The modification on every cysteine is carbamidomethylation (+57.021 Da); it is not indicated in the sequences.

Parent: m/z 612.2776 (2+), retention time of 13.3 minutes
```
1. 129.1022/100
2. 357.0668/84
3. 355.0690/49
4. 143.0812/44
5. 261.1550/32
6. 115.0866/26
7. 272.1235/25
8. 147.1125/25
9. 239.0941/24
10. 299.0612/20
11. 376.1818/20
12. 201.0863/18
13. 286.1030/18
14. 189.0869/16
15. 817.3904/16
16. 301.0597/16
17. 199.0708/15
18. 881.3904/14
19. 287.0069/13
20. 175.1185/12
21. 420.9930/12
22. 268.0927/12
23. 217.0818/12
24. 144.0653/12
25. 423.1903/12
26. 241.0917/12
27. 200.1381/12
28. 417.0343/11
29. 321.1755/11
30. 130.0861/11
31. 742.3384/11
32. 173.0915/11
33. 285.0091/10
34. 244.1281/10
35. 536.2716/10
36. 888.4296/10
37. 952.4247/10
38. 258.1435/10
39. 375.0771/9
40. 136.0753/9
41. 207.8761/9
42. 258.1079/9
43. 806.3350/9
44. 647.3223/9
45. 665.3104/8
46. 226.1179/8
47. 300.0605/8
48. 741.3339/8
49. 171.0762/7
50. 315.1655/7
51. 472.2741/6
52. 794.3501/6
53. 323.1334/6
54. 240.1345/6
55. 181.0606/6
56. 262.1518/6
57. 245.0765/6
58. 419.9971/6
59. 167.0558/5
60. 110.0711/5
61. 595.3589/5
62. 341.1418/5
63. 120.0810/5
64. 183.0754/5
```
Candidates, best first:
- AAEASEELM(+15.99)EK (confident, 99%)
Precursor error: +1.6 ppm
Backbone bonds with an ion: 7 of 10
Neutral mass: 1222.541 Da
Cleavage: one end was not made by the enzyme
Stretches of unproven order: S5-E6, M9-E10
Peak labels: y(1)+ at 147.1125, y(3)+ at 423.1903, y(4)+ at 536.2716, y(5)+ at 665.3104, y(7)+ at 881.3904, y(8)+ at 952.4247, b(2)+ at 143.0812, b(3)+ at 272.1235, y(1)-H2O+ at 129.1022, y(1)-NH3+ at 130.0861, y(2)-H2O+ at 258.1435, y(4)-CH4SO+ at 472.2741, y(7)-CH4SO+ at 817.3904, y(8)-CH4SO+ at 888.4296, a(2)+ at 115.0866, a(3)+ at 244.1281

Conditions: Protein cleavage by trypsin. MS/MS on Q Exactive, fragmentation by HCD.